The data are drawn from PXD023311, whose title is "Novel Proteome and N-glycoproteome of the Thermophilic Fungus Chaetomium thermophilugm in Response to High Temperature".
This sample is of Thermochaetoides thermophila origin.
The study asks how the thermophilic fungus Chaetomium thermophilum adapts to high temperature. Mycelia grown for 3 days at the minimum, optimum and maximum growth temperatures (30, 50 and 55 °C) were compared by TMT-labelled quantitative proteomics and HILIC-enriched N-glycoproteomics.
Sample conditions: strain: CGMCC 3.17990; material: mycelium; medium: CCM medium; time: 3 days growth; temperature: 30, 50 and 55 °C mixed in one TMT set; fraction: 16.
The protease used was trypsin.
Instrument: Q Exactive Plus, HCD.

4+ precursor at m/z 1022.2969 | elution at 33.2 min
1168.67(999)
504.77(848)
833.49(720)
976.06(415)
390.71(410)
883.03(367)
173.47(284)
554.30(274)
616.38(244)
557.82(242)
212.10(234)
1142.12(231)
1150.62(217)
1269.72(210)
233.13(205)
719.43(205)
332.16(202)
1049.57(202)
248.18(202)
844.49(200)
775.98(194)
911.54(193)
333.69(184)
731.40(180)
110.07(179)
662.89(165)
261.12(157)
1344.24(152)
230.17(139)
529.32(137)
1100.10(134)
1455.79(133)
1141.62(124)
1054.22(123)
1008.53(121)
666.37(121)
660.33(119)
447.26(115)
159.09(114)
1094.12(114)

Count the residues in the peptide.
32 residues.

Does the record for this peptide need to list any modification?
Yes. The peptide carries the following: a TMT 6/10/11-plex tag on the N-terminus, carbamidomethylation on C2, a TMT 6/10/11-plex tag on K6 and oxidation on M15.

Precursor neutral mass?
4085.158 Da, calculated as (m/z − 1.00728) × 4.

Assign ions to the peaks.
616.38 (y5), 731.40 (y6), 844.49 (y7), 1168.67 (y10), 1269.72 (y11), 1455.79 (y12), 660.33 (b4), 557.82 (b6++), 662.89 (b8++), 719.43 (b9++), 775.98 (b10++), 833.49 (b11++), 883.03 (b12++), 911.54 (b13++), 976.06 (b14++), 1049.57 (b15++), 1100.10 (b16++), 1150.62 (b17++), 1141.62 (b17-H2O++), 1142.12 (b17-NH3++), 212.10 (int PN), 233.13 (int PY-CO), 261.12 (int PY), 332.16 (int PYA), 159.09 (imm W), 230.17 (tag ion)

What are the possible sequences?
(tmt)-AC(cam)QAPK(tmt)PILLDVGEM(ox)TTPYAWTPNIIDVQTLR
How sure: firm

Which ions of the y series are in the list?
y5, y6, y7, y10, y11 and y12.